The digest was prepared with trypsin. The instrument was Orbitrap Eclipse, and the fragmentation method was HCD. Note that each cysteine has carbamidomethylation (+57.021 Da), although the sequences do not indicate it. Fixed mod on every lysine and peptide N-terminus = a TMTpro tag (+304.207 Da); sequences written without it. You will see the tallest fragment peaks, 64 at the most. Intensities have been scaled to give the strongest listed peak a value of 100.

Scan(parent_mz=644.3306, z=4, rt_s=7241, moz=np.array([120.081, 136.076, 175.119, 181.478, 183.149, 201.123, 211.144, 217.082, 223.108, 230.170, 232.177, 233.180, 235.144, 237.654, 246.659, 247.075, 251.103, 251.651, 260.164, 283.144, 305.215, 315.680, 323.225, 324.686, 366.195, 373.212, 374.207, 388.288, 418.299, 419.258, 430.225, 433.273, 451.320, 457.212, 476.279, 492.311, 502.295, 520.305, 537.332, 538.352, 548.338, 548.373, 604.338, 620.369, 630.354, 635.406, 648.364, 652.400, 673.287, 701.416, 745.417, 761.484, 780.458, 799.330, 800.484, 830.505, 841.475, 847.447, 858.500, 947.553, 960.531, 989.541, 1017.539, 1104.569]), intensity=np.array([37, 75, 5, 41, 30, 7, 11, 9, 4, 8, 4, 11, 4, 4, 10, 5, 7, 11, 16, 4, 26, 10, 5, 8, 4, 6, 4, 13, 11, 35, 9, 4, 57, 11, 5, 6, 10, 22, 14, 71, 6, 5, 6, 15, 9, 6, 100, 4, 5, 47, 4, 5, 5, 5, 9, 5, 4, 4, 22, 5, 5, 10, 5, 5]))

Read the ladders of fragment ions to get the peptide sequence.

For the precursor at m/z 644.3306 in charge state 4+, the neutral mass is 2573.293 Da.

The y ladder begins at 19.018 (water plus a proton) and is read from the C-terminus:
y1 451.320: +432.302 = K(+304.21)
y2 538.352: +87.032 = S
y3 701.416: +163.064 = Y
y4 800.484: +99.068 = V
y5 947.553: +147.069 = F
Going from the last y ion to the whole peptide (MH+): 1626.75 = a stretch that the mass alone does not identify

b series | from N-terminus | start H+ (1.007):
b1 419.258: +418.251 = N with the terminal +304.21
b2 520.305: +101.047 = T
b3 648.364: +128.059 = Q
b4 745.417: +97.053 = P
b5 858.500: +113.083 = L/I
b6 989.541: +131.041 = M
b7 1104.569: +115.028 = D

From b 1104.569, y 947.553 and the neutral mass: 523.19 = a stretch that the mass alone does not identify

What the steps support is NTQPLMD<523.19>FVYSK; they leave the rest open. Any L could be I.

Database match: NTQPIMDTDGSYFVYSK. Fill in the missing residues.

523.19 = TDGSY (calculated 523.191)
Calculated mass 2573.297 Da; observed 2573.293 Da.

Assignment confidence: 0.99
Assigned peaks: b3 648.364 | imm Y 136.076 | y2 538.352 | y1 451.320 | y3 701.416 | imm F 120.081 | b1 419.258 | int. PI-CO 183.149 | cleaved tag 305.215 | b2 520.305 | b5 858.500 | a3 620.369 | int. PIMD 457.212 | int. PI 211.144 | b2-H2O 502.295 | b6 989.541 | b3-H2O 630.354 | int. DT 217.082 | y4 800.484 | int. SY 251.103 | a2 492.311 | y5 947.553 | int. MD 247.075 | a5 830.505 | b7 1104.569 | int. PIMDTD 673.287 | int. SY-CO 223.108 | b5-NH3 841.475 | b4 745.417